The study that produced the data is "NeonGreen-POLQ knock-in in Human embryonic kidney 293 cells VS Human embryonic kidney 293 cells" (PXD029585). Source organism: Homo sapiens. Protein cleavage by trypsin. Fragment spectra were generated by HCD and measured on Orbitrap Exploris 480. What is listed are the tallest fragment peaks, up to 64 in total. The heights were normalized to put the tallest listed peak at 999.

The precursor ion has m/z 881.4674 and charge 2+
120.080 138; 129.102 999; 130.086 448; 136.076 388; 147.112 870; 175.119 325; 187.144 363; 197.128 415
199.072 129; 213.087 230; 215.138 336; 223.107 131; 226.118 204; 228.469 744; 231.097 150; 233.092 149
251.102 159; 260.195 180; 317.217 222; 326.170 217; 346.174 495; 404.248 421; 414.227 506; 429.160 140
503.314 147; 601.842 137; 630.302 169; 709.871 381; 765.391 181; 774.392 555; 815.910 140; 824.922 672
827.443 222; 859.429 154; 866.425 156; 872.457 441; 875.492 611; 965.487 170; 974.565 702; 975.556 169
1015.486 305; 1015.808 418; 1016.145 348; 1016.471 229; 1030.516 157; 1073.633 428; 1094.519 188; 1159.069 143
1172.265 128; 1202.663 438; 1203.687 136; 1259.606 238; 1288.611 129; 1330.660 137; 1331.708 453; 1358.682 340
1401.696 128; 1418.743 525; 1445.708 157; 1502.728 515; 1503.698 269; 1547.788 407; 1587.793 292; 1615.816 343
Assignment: ITESEEVVSREVSGIK, 99%
PTMs: none | Molecular formula: C74H128N20O29 | Cleavages seen: 13 of 15 | Protein's organism: Homo sapiens | Measured neutral mass: 1760.920 Da
Matched peaks:
  129.102 y1-H2O
  130.086 y1-NH3
  147.112 y1
  187.144 a2
  197.128 b2-H2O
  213.087 int TE-H2O
  215.138 b2
  231.097 int TE
  260.195 y2
  317.217 y3
  326.170 b3-H2O
  404.248 y4
  503.314 y5
  601.842 y11²⁺
  630.302 b11²⁺
  709.871 y13²⁺
  765.391 y14-H2O²⁺
  774.392 y14²⁺
  815.910 y15-H2O²⁺
  824.922 y15²⁺
  872.457 prec-H2O²⁺
  875.492 y8
  974.565 y9
  1073.633 y10
  1202.663 y11
  1259.606 b11
  1331.708 y12
  1358.682 b12
  1401.696 y13-NH3
  1418.743 y13
  1445.708 b13
  1502.728 b14
  1547.788 y14
  1615.816 b15